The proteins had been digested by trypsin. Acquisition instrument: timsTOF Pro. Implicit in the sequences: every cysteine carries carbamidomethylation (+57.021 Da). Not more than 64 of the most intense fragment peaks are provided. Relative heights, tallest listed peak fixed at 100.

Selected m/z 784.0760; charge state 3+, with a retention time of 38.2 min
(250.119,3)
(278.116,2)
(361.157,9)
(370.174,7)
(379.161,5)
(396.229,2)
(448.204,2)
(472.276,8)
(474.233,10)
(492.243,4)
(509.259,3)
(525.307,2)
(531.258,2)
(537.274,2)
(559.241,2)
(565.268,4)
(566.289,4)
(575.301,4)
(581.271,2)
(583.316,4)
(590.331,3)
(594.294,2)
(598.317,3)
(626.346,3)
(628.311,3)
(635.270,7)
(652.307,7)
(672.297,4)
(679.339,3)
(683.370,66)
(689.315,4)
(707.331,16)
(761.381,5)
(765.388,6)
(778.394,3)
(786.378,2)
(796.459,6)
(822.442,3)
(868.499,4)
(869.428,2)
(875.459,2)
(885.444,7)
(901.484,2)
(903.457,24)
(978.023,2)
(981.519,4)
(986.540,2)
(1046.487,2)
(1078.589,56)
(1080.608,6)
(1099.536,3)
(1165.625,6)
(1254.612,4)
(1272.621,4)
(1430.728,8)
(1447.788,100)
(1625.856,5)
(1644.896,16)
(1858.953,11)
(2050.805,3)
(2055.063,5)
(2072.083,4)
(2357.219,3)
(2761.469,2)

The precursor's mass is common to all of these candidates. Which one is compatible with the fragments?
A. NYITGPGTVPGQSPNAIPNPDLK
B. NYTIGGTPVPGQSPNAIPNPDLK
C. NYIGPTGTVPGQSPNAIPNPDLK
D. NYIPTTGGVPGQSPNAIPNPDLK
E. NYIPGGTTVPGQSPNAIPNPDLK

The answer is B.

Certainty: near certain
Fragment assignments: 683.37 -> y(6) | 1078.59 -> y(10) | 903.46 -> b(9) | 707.33 -> b(7) | 1858.95 -> y(19) | 474.23 -> b(4)-H2O | 361.16 -> b(3)-H2O | 1430.73 -> y(14)-NH3 | 472.28 -> y(4) | 885.44 -> b(9)-H2O | 370.17 -> int. PGQS | 1165.63 -> y(11) | 765.39 -> y(15)-NH3²⁺ | 796.46 -> y(7) | 379.16 -> b(3) | 1625.86 -> y(16)-H2O | 2055.06 -> y(21)-H2O | 981.52 -> y(9) | 492.24 -> b(4) | 689.32 -> b(7)-H2O | 566.29 -> int. PVPGQS | 1272.62 -> b(13) | 1254.61 -> b(13)-H2O | 583.32 -> y(11)²⁺ | 778.39 -> precursor-NH3³⁺ | 679.34 -> a(7) | 822.44 -> y(16)²⁺ | 250.12 -> a(2) | 875.46 -> a(9) | 901.48 -> y(18)²⁺ | 786.38 -> b(8)-H2O | 986.54 -> y(20)²⁺ | 978.02 -> y(20)-NH3²⁺ | 531.26 -> b(5)-H2O | 278.12 -> b(2) | 581.27 -> int. PGQSPN